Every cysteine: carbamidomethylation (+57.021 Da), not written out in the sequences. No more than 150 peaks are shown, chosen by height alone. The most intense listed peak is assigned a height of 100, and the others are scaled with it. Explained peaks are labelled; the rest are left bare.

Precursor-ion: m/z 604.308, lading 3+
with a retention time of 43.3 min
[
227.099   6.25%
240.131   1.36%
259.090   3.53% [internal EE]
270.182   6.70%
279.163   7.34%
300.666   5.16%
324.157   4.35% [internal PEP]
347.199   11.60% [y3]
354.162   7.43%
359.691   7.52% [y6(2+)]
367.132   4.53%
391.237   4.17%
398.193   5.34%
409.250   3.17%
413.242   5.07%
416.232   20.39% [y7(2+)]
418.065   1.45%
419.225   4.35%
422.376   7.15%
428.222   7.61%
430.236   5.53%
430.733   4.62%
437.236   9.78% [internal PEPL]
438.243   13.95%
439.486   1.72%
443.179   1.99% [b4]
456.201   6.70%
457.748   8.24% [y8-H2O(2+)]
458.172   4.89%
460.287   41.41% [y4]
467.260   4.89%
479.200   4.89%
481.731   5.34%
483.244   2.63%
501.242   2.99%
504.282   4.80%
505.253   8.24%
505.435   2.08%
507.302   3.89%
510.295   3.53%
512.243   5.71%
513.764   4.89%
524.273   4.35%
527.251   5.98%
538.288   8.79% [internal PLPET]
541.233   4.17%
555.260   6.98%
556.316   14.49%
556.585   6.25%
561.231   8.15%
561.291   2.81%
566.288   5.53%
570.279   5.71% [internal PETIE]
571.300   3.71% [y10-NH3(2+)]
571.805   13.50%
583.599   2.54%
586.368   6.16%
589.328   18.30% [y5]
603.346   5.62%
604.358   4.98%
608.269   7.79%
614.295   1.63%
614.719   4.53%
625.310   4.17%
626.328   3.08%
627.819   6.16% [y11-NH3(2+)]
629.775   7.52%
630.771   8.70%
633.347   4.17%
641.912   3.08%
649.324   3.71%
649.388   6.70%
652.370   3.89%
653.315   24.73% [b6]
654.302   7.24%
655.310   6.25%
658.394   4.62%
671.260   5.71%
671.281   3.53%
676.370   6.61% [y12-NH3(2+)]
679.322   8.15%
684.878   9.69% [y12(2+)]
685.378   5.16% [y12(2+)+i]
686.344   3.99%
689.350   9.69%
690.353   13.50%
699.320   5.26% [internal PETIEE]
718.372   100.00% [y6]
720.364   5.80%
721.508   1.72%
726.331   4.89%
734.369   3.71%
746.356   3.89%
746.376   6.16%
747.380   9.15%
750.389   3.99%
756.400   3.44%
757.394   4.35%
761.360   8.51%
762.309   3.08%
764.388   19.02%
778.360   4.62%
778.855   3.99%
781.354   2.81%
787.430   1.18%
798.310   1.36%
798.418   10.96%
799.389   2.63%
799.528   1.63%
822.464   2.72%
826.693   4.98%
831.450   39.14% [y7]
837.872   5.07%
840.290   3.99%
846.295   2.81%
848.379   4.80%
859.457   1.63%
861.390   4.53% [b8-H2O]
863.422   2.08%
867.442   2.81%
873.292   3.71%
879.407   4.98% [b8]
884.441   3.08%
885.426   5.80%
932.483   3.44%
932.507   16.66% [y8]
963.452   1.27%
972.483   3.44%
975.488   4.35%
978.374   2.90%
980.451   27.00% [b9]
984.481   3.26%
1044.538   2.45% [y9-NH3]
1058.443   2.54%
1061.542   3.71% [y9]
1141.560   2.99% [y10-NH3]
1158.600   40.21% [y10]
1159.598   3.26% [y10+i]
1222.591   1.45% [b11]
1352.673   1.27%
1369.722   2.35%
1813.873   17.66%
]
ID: TDPEPLPETIEELATR (prob. 99%)
Molecular formula: C78H127N19O30; Monoisotopic mass: 1809.8996 Da; Explained intensity: 44%; Bonds covered: 9 of 15; Protein match: Tryptophan--tRNA ligase (trpS, Q9AC05); Location: 236-251; Protein's organism: Caulobacter vibrioides; Precursor neutral mass: 1809.902 Da; Order not shown by the fragments: T1-E4, P5-L6, A14-R16

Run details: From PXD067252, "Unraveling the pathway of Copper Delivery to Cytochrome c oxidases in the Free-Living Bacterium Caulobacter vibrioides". Sample organism: Caulobacter vibrioides NA1000. Sample conditions: strain: NA1000; material: whole cells. The peptides result from digestion with trypsin. Tandem mass spectra were obtained on timsTOF Pro.